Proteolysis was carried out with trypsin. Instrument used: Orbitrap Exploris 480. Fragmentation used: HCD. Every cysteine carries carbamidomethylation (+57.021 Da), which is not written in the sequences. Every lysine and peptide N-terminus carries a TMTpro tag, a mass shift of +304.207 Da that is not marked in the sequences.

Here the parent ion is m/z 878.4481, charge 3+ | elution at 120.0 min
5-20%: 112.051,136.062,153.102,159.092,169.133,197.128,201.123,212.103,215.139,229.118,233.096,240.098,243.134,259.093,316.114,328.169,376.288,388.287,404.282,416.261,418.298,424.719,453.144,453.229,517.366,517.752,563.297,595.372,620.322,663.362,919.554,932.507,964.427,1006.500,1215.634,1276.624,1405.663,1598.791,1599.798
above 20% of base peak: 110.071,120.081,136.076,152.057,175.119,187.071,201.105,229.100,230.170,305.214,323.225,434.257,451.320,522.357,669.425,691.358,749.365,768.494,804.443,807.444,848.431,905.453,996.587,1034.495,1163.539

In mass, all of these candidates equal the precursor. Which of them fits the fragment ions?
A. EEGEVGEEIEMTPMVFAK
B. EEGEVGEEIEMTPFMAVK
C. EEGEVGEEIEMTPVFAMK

EEGEVGEEIEMTPMVFAK, option A. b and y ions that find a matching peak: 15 for A, 12 for B and 12 for C.

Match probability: 99%
Assignments: 451.32 (y1); 522.36 (y2); 669.43 (y3); 768.49 (y4); 996.59 (y6); 434.26 (b1); 563.30 (b2); 620.32 (b3); 749.37 (b4); 848.43 (b5); 905.45 (b6); 1034.50 (b7); 1163.54 (b8); 1276.62 (b9); 1405.66 (b10); 1006.50 (a7); 187.07 (EG internal); 201.11 (PM-CO internal); 201.12 (EV-CO internal); 215.14 (EI-CO internal); 229.10 (PM internal); 229.12 (EV internal); 233.10 (MT internal); 243.13 (EI internal); 259.09 (EE internal); 316.11 (EGE internal); 328.17 (PMV internal); 120.08 (immonium F); 305.21 (whole tag)